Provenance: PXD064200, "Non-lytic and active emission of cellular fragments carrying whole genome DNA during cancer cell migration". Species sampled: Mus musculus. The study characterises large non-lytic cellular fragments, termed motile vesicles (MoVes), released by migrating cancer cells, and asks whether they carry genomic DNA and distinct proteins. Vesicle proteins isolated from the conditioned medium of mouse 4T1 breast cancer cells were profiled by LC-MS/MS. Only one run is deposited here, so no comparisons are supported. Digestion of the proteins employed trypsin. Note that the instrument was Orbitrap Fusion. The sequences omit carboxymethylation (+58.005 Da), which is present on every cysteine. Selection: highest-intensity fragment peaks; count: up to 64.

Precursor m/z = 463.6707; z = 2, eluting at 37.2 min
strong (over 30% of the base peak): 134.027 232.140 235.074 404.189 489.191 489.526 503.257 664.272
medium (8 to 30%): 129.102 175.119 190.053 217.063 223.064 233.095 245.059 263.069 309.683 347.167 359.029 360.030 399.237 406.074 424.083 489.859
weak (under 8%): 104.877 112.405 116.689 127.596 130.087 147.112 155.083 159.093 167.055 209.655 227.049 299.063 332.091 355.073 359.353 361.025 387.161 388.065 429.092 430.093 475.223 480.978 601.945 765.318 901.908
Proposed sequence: CTCVGN(+0.98)GR
How sure: 0.99
Other contenders: none in contention
Mass error: -0.1 ppm
Share of listed intensity explained: 62%
Bonds covered: 7 of 7
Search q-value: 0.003
Organism: Mus musculus
Observed mass: 925.327 Da
Annotation: 134.027 is a1, 175.119 is y1, 232.140 is y2, 235.074 is a2, 245.059 is b2-H2O, 263.069 is b2, 347.167 is y3, 387.161 is y4-NH3, 404.189 is y4, 406.074 is b3-H2O, 424.083 is b3, 503.257 is y5, 664.272 is y6, 765.318 is y7